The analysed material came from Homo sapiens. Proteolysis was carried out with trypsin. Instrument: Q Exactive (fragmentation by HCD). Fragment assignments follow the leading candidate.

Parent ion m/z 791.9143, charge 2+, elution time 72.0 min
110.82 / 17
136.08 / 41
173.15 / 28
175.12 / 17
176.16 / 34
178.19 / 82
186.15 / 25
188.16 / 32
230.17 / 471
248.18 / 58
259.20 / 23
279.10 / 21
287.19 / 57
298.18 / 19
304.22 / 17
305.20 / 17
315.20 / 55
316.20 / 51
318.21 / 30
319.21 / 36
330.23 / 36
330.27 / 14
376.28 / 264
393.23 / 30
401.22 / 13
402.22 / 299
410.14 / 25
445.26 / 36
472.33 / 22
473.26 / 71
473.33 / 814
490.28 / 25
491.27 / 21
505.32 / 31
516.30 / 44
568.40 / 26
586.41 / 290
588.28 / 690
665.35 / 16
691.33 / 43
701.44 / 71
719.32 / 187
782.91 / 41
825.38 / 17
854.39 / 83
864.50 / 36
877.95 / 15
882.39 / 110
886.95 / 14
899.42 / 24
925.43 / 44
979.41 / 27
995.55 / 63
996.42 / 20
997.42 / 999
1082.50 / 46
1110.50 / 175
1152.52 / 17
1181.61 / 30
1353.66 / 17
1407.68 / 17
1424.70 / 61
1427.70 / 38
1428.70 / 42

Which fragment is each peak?
y1 (376.28); y2 (473.33); y3 (586.41); y4 (701.44); y5 (864.50); y6 (995.55); y8 (1181.61); b1 (287.19); b2 (402.22); b3 (473.26); b4 (588.28); b5 (719.32); b6 (882.39); b7 (997.42); b8 (1110.50); y3-H2O (568.40); b7-H2O (979.41); a1 (259.20); a3 (445.26); a5 (691.33); a6 (854.39); a8 (1082.50); prec-H2O++ (782.91); internal YD (279.10); internal DMY (410.14); imm Y (136.08); cleaved tag (230.17)

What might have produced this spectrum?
{"[TMT6plex]-GDADMYDLPK[TMT6plex]": 0.99}